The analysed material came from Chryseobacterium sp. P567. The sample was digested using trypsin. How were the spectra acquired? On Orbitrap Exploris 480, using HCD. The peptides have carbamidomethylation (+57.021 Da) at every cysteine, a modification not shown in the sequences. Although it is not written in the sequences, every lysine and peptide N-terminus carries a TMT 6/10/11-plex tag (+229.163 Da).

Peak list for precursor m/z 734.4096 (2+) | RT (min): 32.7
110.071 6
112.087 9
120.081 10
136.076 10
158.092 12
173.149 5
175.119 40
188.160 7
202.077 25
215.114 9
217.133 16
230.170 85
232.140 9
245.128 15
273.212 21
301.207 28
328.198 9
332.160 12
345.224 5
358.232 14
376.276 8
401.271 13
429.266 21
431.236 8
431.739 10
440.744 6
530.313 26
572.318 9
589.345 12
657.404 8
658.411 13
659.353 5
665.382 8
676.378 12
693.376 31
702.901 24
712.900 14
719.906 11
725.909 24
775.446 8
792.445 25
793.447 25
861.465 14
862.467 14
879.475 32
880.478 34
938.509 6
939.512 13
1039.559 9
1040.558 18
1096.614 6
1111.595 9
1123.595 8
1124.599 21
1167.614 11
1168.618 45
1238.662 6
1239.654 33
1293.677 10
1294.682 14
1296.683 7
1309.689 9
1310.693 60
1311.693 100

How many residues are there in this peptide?
Its length is 12 residues.

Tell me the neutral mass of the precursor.
Take the m/z, subtract 1.00728, multiply what remains by 2, and you get 1466.805 Da.

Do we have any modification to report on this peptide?
No modification to report.

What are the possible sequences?
AGATYVSPFLGR
Posterior probability: 99%
Competing matches: none

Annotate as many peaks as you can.
112.087 immonium R-NH3; 120.081 immonium F; 136.076 immonium Y; 158.092 y(1)-NH3+; 175.119 y(1)+; 215.114 y(2)-NH3+; 230.170 cleaved tag; 232.140 y(2)+; 273.212 a(1)+; 301.207 b(1)+; 328.198 y(3)-NH3+; 332.160 internal SPF; 345.224 y(3)+; 358.232 b(2)+; 401.271 a(3)+; 429.266 b(3)+; 530.313 b(4)+; 572.318 y(5)-NH3+; 589.345 y(5)+; 659.353 y(6)-NH3+; 665.382 a(5)+; 676.378 y(6)+; 693.376 b(5)+; 775.446 y(7)+; 792.445 b(6)+; 793.447 b(6)+ isotope; 861.465 b(7)-H2O+; 862.467 b(7)-H2O+ isotope; 879.475 b(7)+; 880.478 b(7)+ isotope; 938.509 y(8)+; 1039.559 y(9)+; 1123.595 b(9)+; 1167.614 y(11)+

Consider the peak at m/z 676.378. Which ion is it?
The peak at m/z 676.378 is the ion y(6)+, which here means the last 6 residues (SPFLGR), charge 1+.

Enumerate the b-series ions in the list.
b1, b2, b3, b4, b5, b6, b7 and b9.

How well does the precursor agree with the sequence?
Against the calculated m/z of 734.4115, the error is -2.6 ppm.